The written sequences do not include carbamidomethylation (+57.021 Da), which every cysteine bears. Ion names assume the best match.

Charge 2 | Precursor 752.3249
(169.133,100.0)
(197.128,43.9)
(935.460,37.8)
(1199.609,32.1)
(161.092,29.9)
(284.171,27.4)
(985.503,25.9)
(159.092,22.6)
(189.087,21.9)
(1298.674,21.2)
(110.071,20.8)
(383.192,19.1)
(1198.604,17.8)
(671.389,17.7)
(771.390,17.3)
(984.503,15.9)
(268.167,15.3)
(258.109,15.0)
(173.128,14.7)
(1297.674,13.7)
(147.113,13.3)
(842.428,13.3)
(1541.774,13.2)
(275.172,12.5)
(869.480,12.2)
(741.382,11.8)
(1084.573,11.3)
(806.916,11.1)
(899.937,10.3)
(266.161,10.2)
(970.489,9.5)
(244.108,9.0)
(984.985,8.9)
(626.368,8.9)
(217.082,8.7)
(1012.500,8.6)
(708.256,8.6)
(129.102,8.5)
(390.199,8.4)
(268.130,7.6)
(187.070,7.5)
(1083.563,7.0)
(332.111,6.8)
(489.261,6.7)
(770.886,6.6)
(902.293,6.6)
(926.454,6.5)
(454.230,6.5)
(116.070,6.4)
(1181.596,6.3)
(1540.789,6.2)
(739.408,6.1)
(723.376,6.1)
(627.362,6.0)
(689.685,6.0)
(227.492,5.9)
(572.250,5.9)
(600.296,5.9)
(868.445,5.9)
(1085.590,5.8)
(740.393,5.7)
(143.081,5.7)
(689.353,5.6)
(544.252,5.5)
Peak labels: y1 (147.113); y3 (275.172); y4 (390.199); y5 (489.261); y7 (739.408); y8 (868.445); y10 (1012.500); b2 (217.082); b3 (332.111); b8 (902.293); y1-H2O (129.102); a2 (189.087); imm. H (110.071)
Top hit: TDDCGSEHLVDGAK - 90%
Mods: only the fixed ones
Molecular formula: C59H94N18O26S
Theoretical neutral mass: 1502.6307 Da
Precursor error: +3.0 ppm
Bonds covered: 10 of 13
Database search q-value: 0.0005
Neutral mass: 1502.635 Da
Termini: one end was not made by the enzyme
Order not fixed by the main ion series: T1-D2, G5-S6, G12-A13

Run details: The sample was prepared from Bos taurus. Experimental condition: strain: Holstein; material: rumen epithelium. The peptides result from digestion with trypsin. Fragmentation was carried out by HCD, with Q Exactive HF as the instrument.